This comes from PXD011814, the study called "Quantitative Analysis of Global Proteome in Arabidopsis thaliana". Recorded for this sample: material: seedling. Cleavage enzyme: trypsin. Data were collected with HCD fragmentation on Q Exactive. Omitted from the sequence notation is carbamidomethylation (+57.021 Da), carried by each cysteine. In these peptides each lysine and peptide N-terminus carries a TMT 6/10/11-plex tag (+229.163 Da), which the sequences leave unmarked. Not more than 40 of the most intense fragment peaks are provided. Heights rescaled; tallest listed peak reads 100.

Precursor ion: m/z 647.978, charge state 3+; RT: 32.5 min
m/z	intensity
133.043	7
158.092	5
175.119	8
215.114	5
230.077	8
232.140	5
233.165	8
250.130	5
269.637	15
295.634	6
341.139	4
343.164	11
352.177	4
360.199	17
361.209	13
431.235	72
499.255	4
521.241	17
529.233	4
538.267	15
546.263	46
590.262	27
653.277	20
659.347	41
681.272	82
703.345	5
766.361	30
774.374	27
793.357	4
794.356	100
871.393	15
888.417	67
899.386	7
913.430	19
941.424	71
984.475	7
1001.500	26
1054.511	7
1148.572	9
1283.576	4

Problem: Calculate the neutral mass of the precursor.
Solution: 1940.912 Da = 3 × (m/z − 1.00728).

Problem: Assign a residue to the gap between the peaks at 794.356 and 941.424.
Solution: The residue matching the gap of 147.068 is phenylalanine (F), residue mass 147.068.

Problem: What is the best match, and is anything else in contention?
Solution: MCCLFINDLDAGAGR
Certainty: high, 99%

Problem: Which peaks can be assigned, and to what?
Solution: 794.356 = b(4), 681.272 = b(3), 431.235 = y(5), 941.424 = b(5), 888.417 = y(9), 546.263 = y(6), 659.347 = y(7), 766.361 = a(4), 774.374 = y(8), 1001.500 = y(10), 653.277 = a(3), 913.430 = a(5), 360.199 = y(4), 521.241 = b(2), 871.393 = y(9)-NH3, 361.209 = b(1), 343.164 = int IND, 1148.572 = y(11), 230.077 = int ND, 175.119 = y(1), 133.043 = immonium C(cam), 984.475 = y(10)-NH3, 1054.511 = b(6), 158.092 = y(1)-NH3, 215.114 = y(2)-NH3, 232.140 = y(2), 1283.576 = b(8), 529.233 = y(6)-NH3

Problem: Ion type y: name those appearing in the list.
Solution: y1, y2, y4, y5, y6, y7, y8, y9, y10 and y11.

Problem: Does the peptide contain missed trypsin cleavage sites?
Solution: No missed sites.

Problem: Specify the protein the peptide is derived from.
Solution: Ribulose bisphosphate carboxylase/oxygenase activase, chloroplastic (RCA, P10896), residues 222 to 236 (shared; other genes: 1).

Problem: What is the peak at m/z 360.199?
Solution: The ion y(4) gives the peak at m/z 360.199; it corresponds to the last 4 residues (GAGR), charge 1+.